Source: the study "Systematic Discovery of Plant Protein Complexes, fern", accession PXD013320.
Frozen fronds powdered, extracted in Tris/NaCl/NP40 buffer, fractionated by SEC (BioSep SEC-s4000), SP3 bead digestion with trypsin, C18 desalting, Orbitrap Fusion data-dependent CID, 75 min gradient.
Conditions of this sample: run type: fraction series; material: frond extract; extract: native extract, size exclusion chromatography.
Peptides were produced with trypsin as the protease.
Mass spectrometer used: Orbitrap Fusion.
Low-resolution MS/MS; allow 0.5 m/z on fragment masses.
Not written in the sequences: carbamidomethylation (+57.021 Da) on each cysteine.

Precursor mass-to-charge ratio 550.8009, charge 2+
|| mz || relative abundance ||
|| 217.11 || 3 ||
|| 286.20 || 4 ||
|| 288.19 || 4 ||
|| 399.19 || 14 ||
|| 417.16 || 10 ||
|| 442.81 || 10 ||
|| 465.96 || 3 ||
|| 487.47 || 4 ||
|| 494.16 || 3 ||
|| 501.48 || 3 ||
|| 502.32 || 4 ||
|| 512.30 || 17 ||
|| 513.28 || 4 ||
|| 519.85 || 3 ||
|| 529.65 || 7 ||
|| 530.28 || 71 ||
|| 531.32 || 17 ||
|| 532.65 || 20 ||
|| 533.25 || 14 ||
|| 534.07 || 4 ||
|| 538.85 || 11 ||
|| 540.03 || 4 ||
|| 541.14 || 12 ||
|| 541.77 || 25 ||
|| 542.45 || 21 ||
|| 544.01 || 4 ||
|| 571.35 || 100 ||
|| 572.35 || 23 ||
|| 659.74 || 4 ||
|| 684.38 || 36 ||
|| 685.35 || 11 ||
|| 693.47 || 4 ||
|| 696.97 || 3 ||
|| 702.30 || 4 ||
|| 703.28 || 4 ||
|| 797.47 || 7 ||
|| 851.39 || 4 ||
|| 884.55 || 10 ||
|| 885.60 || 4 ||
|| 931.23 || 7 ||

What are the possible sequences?
DTSLLPADIR (prob. 0.99)

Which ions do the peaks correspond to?
288.19 y2; 571.35 y5; 684.38 y6; 797.47 y7; 884.55 y8; 442.81 y8^2+; 217.11 b2; 417.16 b4; 530.28 b5; 399.19 b4-18; 512.30 b5-18; 502.32 a5; 541.77 precursor-18^2+; 531.32 b5 isotope; 572.35 y5 isotope; 685.35 y6 isotope; 885.60 y8 isotope

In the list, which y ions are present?
y2, y5, y6, y7 and y8.